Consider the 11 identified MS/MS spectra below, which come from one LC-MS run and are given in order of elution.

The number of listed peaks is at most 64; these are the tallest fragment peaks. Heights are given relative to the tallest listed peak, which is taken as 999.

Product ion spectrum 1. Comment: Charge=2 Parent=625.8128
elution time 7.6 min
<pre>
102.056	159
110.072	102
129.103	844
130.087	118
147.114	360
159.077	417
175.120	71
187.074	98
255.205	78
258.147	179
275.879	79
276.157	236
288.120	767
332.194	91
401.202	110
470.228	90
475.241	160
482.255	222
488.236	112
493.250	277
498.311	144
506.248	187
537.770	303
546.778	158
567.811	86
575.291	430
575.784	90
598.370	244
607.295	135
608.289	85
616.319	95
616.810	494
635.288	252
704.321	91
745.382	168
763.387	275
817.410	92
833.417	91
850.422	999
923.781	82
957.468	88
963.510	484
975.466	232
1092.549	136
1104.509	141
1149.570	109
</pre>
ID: TGELSKETEEK
Est. probability: 0.99
Other possibilities: none found
Mods: none
Measured neutral mass: 1249.611 Da
Stretches of unproven order: T8-E9
Peak annotations: Imm-E (102.056); y1-H2O (129.103); y1-NH3 (130.087); y1 (147.114); b2 (159.077); internal-GE (187.074); y2-H2O (258.147); y2 (276.157); b3 (288.120); b4 (401.202); b5-H2O (470.228); y8++ (482.255); b5 (488.236); y4 (506.248); y9-H2O++ (537.770); y9++ (546.778); y10++ (575.291); p-H2O++ (616.810); y5 (635.288); b7 (745.382); y6 (763.387); y7 (850.422); b9-H2O (957.468); y8 (963.510); b9 (975.466); y9 (1092.549); b10 (1104.509); y10 (1149.570)

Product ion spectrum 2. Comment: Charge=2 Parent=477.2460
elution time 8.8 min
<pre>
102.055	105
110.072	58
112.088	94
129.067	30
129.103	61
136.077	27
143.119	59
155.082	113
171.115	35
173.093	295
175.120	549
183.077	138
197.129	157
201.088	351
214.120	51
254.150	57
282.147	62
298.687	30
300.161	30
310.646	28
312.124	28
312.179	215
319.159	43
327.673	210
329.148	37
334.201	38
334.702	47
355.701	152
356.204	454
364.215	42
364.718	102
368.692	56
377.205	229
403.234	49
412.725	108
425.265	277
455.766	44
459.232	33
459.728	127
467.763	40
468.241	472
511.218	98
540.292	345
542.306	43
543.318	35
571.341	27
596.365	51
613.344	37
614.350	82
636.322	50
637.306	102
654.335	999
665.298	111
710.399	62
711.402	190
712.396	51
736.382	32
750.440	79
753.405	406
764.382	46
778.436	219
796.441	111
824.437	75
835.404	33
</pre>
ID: EAVNDLHR
Est. probability: 0.99
Other possibilities: none found
Mods: none
Measured neutral mass: 952.477 Da
Stretches of unproven order: none
Peak annotations: a1 (102.055); Imm-H (110.072); Imm-R-NH3 (112.088); internal-AV-CO (143.119); internal-AV (171.115); a2 (173.093); y1 (175.120); b2-H2O (183.077); b2 (201.088); internal-VN (214.120); b3-H2O (282.147); y2 (312.179); y5-NH3++ (319.159); y5++ (327.673); internal-VND (329.148); y6-NH3++ (368.692); y6++ (377.205); y7++ (412.725); y3 (425.265); p-H2O++ (468.241); b5-H2O (511.218); y4 (540.292); y5-H2O (636.322); y5-NH3 (637.306); y5 (654.335); y6-NH3 (736.382); y6 (753.405); y7 (824.437)

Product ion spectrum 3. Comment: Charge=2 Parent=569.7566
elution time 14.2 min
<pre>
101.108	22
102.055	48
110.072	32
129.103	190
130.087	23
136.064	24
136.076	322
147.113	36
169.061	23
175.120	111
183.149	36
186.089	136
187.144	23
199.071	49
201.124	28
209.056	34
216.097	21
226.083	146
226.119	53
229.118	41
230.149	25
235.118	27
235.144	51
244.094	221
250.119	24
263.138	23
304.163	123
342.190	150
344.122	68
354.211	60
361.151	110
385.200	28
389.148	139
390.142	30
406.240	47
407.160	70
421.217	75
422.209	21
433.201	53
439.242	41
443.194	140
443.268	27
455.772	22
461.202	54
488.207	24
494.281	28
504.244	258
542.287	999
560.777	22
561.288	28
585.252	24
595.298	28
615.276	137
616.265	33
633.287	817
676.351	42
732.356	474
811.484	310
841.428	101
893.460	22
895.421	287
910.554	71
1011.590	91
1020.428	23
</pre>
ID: ENYVEAEER
Est. probability: 0.99
Other possibilities: none found
Mods: none
Measured neutral mass: 1137.499 Da
Stretches of unproven order: E1-N2, A6-E7
Peak annotations: a1 (102.055); Imm-Y (136.076); y1 (175.120); internal-VE-CO (201.124); a2 (216.097); b2-H2O (226.083); internal-VE (229.118); internal-YV-CO (235.144); b2 (244.094); internal-YV (263.138); y2 (304.163); b3-H2O (389.148); b3 (407.160); y4 (504.244); y5-H2O (615.276); y5-NH3 (616.265); y5 (633.287); y6 (732.356); y7 (895.421)

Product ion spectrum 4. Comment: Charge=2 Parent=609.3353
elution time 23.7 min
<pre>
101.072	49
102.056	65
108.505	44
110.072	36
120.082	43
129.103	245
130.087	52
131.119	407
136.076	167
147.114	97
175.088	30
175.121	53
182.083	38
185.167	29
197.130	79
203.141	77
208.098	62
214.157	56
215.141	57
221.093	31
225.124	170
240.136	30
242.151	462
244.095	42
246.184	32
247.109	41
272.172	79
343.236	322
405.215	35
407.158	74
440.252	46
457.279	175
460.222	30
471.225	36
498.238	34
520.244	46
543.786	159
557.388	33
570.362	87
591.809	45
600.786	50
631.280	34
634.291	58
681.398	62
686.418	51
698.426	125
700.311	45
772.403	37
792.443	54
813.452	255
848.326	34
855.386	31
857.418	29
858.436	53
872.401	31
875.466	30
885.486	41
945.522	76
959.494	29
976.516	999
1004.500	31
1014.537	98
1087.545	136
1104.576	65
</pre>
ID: LQYDQLNPVK
Est. probability: 0.99
Other possibilities: none found
Mods: none
Measured neutral mass: 1216.656 Da
Stretches of unproven order: none
Peak annotations: Imm-Q (101.072); y1-H2O (129.103); y1-NH3 (130.087); Imm-Y (136.076); y1 (147.114); internal-PV (197.130); a2 (214.157); b2-NH3 (225.124); b2 (242.151); internal-DQ (244.095); y2 (246.184); y3 (343.236); b3 (405.215); internal-QYD (407.158); y4-NH3 (440.252); y4 (457.279); internal-DQLN (471.225); b4 (520.244); y9-H2O++ (543.786); y5 (570.362); b5-NH3 (631.280); y6-NH3 (681.398); y6 (698.426); y7 (813.452); b7-H2O (857.418); y8-NH3 (959.494); y8 (976.516); y9-NH3 (1087.545); y9 (1104.576)

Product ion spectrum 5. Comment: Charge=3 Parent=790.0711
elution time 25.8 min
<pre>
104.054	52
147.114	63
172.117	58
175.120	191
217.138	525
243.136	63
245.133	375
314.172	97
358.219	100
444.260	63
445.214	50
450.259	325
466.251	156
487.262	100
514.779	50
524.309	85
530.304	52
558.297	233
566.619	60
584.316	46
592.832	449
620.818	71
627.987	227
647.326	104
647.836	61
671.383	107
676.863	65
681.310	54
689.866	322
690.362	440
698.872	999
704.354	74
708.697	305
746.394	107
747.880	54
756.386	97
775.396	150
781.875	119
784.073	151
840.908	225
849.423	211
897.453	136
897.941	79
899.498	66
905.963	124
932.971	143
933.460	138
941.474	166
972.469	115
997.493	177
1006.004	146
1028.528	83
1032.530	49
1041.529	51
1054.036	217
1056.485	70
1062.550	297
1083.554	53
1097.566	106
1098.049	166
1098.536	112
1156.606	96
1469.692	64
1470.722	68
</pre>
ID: MILEAIGEDPDREGLRETPAR
Est. probability: 0.99
Other possibilities: none found
Mods: none
Measured neutral mass: 2367.191 Da
Stretches of unproven order: G7-E8, P10-D11, G14-E17, T18-A20
Peak annotations: Imm-M (104.054); y1 (175.120); a2 (217.138); internal-LE (243.136); b2 (245.133); internal-LEA (314.172); b3 (358.219); y4 (444.260); y8++ (450.259); b4 (487.262); y9++ (514.779); a5 (530.304); b5 (558.297); y10-NH3++ (584.316); y10++ (592.832); b6 (671.383); y12-H2O++ (689.866); y12-NH3++ (690.362); y12++ (698.872); y19+++ (708.697); y20+++ (746.394); y13-NH3++ (747.880); y13++ (756.386); p-H2O+++ (784.073); y15-NH3++ (840.908); y15++ (849.423); y16-NH3++ (897.453); y8 (899.498); y16++ (905.963); y17-NH3++ (932.971); y17++ (941.474); b9 (972.469); y18-NH3++ (997.493); y18++ (1006.004); y19-NH3++ (1054.036); y19++ (1062.550); b20++ (1097.566); b13 (1469.692)

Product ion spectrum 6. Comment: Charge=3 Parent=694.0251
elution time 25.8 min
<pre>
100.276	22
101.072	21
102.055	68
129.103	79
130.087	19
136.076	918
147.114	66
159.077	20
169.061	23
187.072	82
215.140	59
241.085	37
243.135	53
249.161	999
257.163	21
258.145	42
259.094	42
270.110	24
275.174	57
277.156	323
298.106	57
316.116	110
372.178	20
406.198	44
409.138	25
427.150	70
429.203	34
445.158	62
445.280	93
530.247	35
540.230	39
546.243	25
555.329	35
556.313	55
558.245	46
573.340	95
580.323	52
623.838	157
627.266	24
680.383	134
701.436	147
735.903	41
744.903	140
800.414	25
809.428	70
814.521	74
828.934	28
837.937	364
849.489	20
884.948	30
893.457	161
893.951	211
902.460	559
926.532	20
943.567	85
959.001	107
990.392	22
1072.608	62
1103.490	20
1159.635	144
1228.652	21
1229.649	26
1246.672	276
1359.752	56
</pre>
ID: YLEGEELSSEEIKQGLQK
Est. probability: 0.99
Other possibilities: none found
Mods: none
Measured neutral mass: 2079.053 Da
Stretches of unproven order: G15-L16
Peak annotations: Imm-Q (101.072); Imm-E (102.055); y1-H2O (129.103); y1-NH3 (130.087); Imm-Y (136.076); y1 (147.114); internal-EG-CO (159.077); internal-EG-H2O (169.061); internal-EG (187.072); internal-LE-CO (215.140); internal-EE-H2O (241.085); internal-LE (243.135); a2 (249.161); y2-H2O (257.163); y2-NH3 (258.145); internal-EE (259.094); y2 (275.174); b2 (277.156); internal-EGE-H2O (298.106); internal-EGE (316.116); internal-EEL (372.178); b3 (406.198); internal-LEGE (429.203); internal-EGEE (445.158); y4 (445.280); y5-NH3 (556.313); y5 (573.340); y10++ (580.323); y11++ (623.838); y12++ (680.383); y6 (701.436); y13-H2O++ (735.903); y13++ (744.903); y14-H2O++ (800.414); y14++ (809.428); y7 (814.521); y15-H2O++ (828.934); y15++ (837.937); y16-H2O++ (893.457); y16-NH3++ (893.951); y16++ (902.460); y8-NH3 (926.532); y8 (943.567); y17++ (959.001); y9 (1072.608); y10 (1159.635); y11-H2O (1228.652); y11-NH3 (1229.649); y11 (1246.672); y12 (1359.752)

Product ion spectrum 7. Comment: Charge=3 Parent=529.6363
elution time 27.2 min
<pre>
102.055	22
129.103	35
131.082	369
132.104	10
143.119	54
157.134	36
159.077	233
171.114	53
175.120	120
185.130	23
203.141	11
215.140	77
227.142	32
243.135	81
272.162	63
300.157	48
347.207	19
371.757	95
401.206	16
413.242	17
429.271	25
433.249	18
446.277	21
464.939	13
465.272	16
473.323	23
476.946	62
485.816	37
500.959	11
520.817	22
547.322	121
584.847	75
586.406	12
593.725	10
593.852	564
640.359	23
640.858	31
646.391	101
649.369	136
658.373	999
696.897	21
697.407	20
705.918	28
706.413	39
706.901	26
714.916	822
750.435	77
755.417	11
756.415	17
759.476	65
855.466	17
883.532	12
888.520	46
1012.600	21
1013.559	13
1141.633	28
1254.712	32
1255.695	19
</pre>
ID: SALEESIDRLGLKR
Est. probability: 0.99
Other possibilities: none found
Mods: none
Measured neutral mass: 1585.887 Da
Stretches of unproven order: E5-S6, G11-K13
Peak annotations: Imm-E (102.055); a2 (131.082); internal-AL-CO (157.134); b2 (159.077); y1 (175.120); internal-AL (185.130); internal-LE-CO (215.140); internal-LE (243.135); b3 (272.162); y6++ (371.757); b4 (401.206); y7++ (429.271); y4 (473.323); y12+++ (476.946); y8++ (485.816); y9-NH3++ (520.817); y10-H2O++ (584.847); y5 (586.406); y10++ (593.852); y11-H2O++ (649.369); y11++ (658.373); b13++ (706.901); y12++ (714.916); y13++ (750.435)
Probably mixed in: GLELVTVATR, charge 2, m/z 529.82; its peaks: b2 (171.114); b3 (300.157); y3 (347.207); b4 (413.242); y4 (446.277); y5 (547.322); y6 (646.391); y7 (759.476); y8 (888.520)

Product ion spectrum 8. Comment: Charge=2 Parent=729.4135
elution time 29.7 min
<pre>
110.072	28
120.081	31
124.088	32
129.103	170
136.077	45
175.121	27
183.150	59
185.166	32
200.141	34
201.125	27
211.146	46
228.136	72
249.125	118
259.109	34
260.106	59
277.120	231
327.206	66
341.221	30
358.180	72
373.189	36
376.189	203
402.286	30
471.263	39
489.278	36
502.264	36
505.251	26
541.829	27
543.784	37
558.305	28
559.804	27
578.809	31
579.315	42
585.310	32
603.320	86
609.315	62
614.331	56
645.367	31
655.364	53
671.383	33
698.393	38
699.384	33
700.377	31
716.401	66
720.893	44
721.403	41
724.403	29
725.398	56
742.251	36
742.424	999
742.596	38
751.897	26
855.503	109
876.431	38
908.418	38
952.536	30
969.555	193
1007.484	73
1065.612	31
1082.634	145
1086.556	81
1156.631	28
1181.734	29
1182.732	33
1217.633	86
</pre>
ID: EFVLNIPGADRVK
Est. probability: 0.99
Other possibilities: none found
Mods: none
Measured neutral mass: 1456.812 Da
Stretches of unproven order: E1-F2, G8-D10, R11-K13
Peak annotations: Imm-F (120.081); y1-H2O (129.103); internal-IP-CO (183.150); internal-LN-CO (200.141); internal-IP (211.146); internal-LN (228.136); a2 (249.125); b2-H2O (259.109); b2 (277.120); internal-VLN (327.206); internal-LNI (341.221); b3-H2O (358.180); b3 (376.189); y3 (402.286); b4-H2O (471.263); b4 (489.278); y10++ (541.829); b5-H2O (585.310); b5 (603.320); y6 (645.367); b6-H2O (698.393); b6-NH3 (699.384); b6 (716.401); p-NH3++ (720.893); y7-H2O (724.403); y7-NH3 (725.398); y7 (742.424); y8 (855.503); y9-NH3 (952.536); y9 (969.555); y10-NH3 (1065.612); y10 (1082.634)

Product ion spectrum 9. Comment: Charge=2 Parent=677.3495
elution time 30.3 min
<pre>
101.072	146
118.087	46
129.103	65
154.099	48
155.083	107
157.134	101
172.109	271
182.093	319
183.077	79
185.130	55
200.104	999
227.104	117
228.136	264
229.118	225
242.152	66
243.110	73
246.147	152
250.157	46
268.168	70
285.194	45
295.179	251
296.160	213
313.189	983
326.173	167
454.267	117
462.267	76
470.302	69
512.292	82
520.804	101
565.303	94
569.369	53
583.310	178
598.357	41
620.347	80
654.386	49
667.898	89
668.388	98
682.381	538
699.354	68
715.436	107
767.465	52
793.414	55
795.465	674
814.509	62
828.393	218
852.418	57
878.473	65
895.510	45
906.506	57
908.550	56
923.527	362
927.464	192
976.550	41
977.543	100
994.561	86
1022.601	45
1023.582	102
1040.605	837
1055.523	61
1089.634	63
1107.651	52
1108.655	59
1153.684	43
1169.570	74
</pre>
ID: ALNQVEDFVYR
Est. probability: 0.90
Other possibilities: none found
Mods: none
Measured neutral mass: 1352.684 Da
Stretches of unproven order: A1-L2, D7-R11
Peak annotations: Imm-Q (101.072); a2 (157.134); b2 (185.130); y5 (699.354); y6 (828.393); y7 (927.464); y8 (1055.523); y9 (1169.570)

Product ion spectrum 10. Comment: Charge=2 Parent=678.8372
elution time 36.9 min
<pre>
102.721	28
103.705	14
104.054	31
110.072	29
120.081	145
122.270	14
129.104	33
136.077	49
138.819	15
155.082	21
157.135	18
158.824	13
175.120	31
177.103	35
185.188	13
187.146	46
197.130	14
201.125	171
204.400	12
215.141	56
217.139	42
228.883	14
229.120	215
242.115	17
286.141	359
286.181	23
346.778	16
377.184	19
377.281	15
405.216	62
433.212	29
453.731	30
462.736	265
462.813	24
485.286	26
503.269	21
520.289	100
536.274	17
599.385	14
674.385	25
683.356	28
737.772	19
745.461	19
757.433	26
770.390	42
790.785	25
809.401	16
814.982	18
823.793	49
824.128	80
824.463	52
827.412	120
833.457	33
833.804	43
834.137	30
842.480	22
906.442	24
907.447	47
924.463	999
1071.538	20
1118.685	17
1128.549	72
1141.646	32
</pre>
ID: DLGFPGSYPFTR
Est. probability: 0.99
Other possibilities: none found
Mods: none
Measured neutral mass: 1355.660 Da
Stretches of unproven order: D1-L2, P9-T11
Peak annotations: Imm-F (120.081); Imm-Y (136.077); internal-PG (155.082); y1 (175.120); a2 (201.125); b2 (229.120); internal-PGS (242.115); b3 (286.141); y6-NH3++ (377.184); a4 (405.216); b4 (433.212); y8-H2O++ (453.731); y8++ (462.736); y4-NH3 (503.269); y4 (520.289); y9++ (536.274); y5 (683.356); y6 (770.390); y7-H2O (809.401); y7 (827.412); y8-NH3 (907.447); y8 (924.463); y9 (1071.538); y10 (1128.549)

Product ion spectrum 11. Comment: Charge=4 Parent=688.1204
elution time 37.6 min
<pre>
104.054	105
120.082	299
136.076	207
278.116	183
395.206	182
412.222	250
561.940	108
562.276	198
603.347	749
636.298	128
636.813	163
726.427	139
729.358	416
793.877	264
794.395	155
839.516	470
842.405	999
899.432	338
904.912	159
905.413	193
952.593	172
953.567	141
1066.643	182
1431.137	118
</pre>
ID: IALRNTGIINPESVEEYIARDGYR
Est. probability: 0.90
Other possibilities: none found
Mods: none
Measured neutral mass: 2748.452 Da
Stretches of unproven order: I1-G7, S13-V14, E15-D21, G22-R24
Peak annotations: Imm-Y (136.076); y3 (395.206); y14+++ (561.940); y14+++ isotope (562.276); y10++ (636.298); b7 (726.427); y12++ (729.358); y13++ (793.877); b8 (839.516); y14++ (842.405); y15++ (899.432); b9 (952.593); b10 (1066.643)

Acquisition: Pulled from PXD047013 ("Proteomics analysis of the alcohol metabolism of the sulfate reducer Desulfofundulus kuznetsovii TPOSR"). The origin of the sample is Desulfofundulus sp. TPOSR. The sample: strain: TPOSR (DSM 110707); genome: GCF_011393055.1; material: cells; treatment: methanol (20 mM) as electron donor; time: mid-exponential phase. Proteolysis was carried out with trypsin. For these measurements the instrument was Orbitrap Exploris 480 and fragmentation was done by HCD.